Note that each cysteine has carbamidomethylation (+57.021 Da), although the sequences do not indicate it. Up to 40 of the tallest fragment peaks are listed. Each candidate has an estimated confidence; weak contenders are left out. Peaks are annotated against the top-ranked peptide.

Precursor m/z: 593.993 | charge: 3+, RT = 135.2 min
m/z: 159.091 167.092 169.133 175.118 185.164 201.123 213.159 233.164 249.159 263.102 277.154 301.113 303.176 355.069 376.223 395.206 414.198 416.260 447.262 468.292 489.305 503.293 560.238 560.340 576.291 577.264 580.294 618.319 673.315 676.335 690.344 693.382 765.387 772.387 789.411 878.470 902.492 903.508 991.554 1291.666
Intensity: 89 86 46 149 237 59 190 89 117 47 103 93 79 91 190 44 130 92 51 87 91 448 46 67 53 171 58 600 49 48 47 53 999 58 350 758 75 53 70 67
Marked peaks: 175.12: y1+ +R | 303.18: y2+ +Q | 416.26: y3+ +L | 503.29: y4+ +S | 618.32: y5+ +D | 765.39: y6+ +F | 878.47: y7+ +L | 991.55: y8+ +I | 1291.67: y11+ +AND | 213.16: b2+ +IV | 376.22: b3+ +Y | 489.31: b4+ +L | 560.34: b5+ +A | 789.41: b7+ +ND | 902.49: b8+ +I | 772.39: b7-NH3+ | 185.16: a2+ | 201.12: int(SL) | 249.16: int(YL-CO) | 263.10: int(FD) | 277.15: int(YL) | 301.11: int(AND) | 414.20: int(LAND) | 447.26: int(VYLA)
Best hit: IVYLANDILFDSLQR [secure]
Elemental formula: C82H130N20O24
Calculated monoisotopic mass: 1778.9567 Da
Cleavages seen: 12 of 14
Source protein: SUPPRESSOR-OF-WHITE-APRICOT/SURP RNA-binding domain containing protein 1 (SWAP1, O49570)
Species: Arabidopsis thaliana
Neutral mass: 1778.957 Da

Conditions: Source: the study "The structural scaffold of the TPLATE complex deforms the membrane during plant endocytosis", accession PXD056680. The material is from Arabidopsis thaliana. Digest: trypsin.